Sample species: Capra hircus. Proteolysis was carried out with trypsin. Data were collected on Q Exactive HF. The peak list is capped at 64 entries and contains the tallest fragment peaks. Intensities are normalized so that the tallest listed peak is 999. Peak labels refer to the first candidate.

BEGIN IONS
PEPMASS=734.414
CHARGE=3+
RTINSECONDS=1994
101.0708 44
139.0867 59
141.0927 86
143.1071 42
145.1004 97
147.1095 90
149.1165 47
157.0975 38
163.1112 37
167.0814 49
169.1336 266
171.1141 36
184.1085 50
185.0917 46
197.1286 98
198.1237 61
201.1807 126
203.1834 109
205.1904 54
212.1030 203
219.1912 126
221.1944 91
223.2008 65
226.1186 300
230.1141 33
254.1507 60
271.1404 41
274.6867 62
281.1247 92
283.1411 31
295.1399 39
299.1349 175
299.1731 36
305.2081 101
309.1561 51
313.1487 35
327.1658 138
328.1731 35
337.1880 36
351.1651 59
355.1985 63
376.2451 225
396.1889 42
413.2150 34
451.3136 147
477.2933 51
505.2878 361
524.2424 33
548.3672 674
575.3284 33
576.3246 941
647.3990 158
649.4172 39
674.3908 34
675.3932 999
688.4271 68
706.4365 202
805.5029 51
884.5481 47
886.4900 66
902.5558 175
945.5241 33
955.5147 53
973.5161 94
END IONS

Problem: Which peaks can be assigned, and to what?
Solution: 451.3136 = y1; 548.3672 = y2; 274.6867 = y2^2; 649.4172 = y3; 706.4365 = y4; 805.5029 = y5; 902.5558 = y6; 376.2451 = b1; 505.2878 = b2; 576.3246 = b3; 675.3932 = b4; 886.4900 = b6; 973.5161 = b7; 688.4271 = y4-18; 884.5481 = y6-18; 955.5147 = b7-18; 477.2933 = a2; 647.3990 = a4; 945.5241 = a7; 157.0975 = internal VG; 167.0814 = internal SP-18; 169.1336 = internal VP-28; 184.1085 = internal PN-28; 185.0917 = internal SP; 197.1286 = internal VP; 198.1237 = internal PQ-28; 212.1030 = internal PN; 226.1186 = internal PQ; 230.1141 = internal QT; 281.1247 = internal PNS-18; 295.1399 = internal SPQ-18; 299.1349 = internal PNS; 309.1561 = internal PQT-18; 313.1487 = internal SPQ; 327.1658 = internal PQT; 524.2424 = internal PNSPQ; 101.0708 = immonium Q; 305.2081 = whole tag

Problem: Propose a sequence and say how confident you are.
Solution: (+304.21)-AEAVPNSPQTPVGTPK(+304.21) 99%

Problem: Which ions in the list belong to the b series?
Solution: b1, b2, b3, b4, b6 and b7.

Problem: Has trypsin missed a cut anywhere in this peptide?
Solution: Zero.

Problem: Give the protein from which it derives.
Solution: Paralemmin-1 (PALM, A0A8C2S6K1), residues 253 to 268.